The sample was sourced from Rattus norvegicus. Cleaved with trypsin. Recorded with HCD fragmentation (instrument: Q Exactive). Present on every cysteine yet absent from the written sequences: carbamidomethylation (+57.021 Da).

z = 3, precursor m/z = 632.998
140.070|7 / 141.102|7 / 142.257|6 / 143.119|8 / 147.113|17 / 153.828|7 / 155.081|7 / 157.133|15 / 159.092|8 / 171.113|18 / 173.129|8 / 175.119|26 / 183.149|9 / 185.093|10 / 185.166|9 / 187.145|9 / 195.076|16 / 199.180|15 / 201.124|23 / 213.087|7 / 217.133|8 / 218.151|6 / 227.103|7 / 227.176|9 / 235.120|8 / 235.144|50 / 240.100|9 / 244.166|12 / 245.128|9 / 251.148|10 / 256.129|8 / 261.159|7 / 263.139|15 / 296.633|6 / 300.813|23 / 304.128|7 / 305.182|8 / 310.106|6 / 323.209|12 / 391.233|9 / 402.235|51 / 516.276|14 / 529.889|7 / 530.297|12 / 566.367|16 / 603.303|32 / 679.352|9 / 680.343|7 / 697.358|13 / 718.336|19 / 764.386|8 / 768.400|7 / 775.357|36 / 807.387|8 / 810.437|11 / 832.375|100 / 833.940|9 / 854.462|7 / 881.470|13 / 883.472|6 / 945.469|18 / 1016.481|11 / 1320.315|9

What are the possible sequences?
YVASYLLAALGGN(deam)SNPSAK, secure

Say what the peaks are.
y9: 832.375
y4: 402.235
a2: 235.144
y8: 775.357
y6: 603.303
y2-17: 201.124
y7: 718.336
int VA: 171.113
y10: 945.469
y1: 147.113
b2: 263.139
int LL-28: 199.180
y5: 516.276
b8: 881.470
b6: 697.358
y11: 1016.481
b7: 810.437
int PS: 185.093
int LL: 227.176
b2-18: 245.128
b6-18: 679.352
int PSA: 256.129
y3: 305.182
int VA-28: 143.119
y2: 218.151

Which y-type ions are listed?
y1, y2, y3, y4, y5, y6, y7, y8, y9, y10 and y11.